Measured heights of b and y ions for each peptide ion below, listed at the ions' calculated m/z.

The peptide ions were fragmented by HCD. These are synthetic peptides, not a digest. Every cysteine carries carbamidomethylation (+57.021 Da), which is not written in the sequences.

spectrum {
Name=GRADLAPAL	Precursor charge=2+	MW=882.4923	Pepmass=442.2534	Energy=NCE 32
|| Ion m/z || INTENSITY || annotation ||
|| 132.102 || 140 || y1+ ||
|| 203.139 || 50 || y2+ ||
|| 214.130 || 10 || b2+ ||
|| 292.661 || 20 || b6++ ||
|| 300.192 || 250 || y3+ ||
|| 341.188 || 50 || b7++ ||
|| 400.194 || 220 || b4+ ||
|| 513.278 || 280 || b5+ ||
|| 584.315 || 999 || b6+ ||
|| 681.368 || 20 || b7+ ||
|| 752.405 || 190 || b8+ ||
}

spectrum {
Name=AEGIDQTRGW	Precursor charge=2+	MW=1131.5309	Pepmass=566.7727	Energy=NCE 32
|| Ion m/z || INTENSITY || annotation ||
|| 201.087 || 340 || b2+ ||
|| 205.097 || 30 || y1+ ||
|| 258.108 || 330 || b3+ ||
|| 262.119 || 40 || y2+ ||
|| 371.193 || 20 || b4+ ||
|| 381.680 || 20 || y6++ ||
|| 418.220 || 60 || y3+ ||
|| 519.267 || 180 || y4+ ||
|| 647.326 || 320 || y5+ ||
|| 762.353 || 999 || y6+ ||
|| 871.427 || 20 || b8+ ||
|| 875.437 || 100 || y7+ ||
|| 928.448 || 20 || b9+ ||
|| 932.458 || 799 || y8+ ||
|| 1061.501 || 20 || y9+ ||
}

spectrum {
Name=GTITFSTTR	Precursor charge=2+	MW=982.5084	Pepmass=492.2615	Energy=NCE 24
|| Ion m/z || INTENSITY || annotation ||
|| 159.076 || 80 || b2+ ||
|| 175.119 || 20 || y1+ ||
|| 272.160 || 30 || b3+ ||
|| 276.167 || 20 || y2+ ||
|| 356.685 || 40 || y6++ ||
|| 373.208 || 160 || b4+ ||
|| 377.214 || 70 || y3+ ||
|| 413.227 || 120 || y7++ ||
|| 464.246 || 400 || y4+ ||
|| 520.277 || 20 || b5+ ||
|| 611.315 || 659 || y5+ ||
|| 712.362 || 999 || y6+ ||
|| 825.446 || 190 || y7+ ||
}

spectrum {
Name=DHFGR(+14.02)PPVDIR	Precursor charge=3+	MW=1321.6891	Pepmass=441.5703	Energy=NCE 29
|| Ion m/z || INTENSITY || annotation ||
|| 175.119 || 110 || y1+ ||
|| 253.093 || 539 || b2+ ||
|| 288.203 || 999 || y2+ ||
|| 314.154 || 40 || b5++ ||
|| 348.706 || 60 || y6++ ||
|| 400.162 || 60 || b3+ ||
|| 403.230 || 300 || y3+ ||
|| 460.741 || 110 || b8++ ||
|| 462.275 || 230 || y8++ ||
|| 518.254 || 110 || b9++ ||
|| 535.809 || 699 || y9++ ||
|| 599.351 || 50 || y5+ ||
|| 696.404 || 100 || y6+ ||
}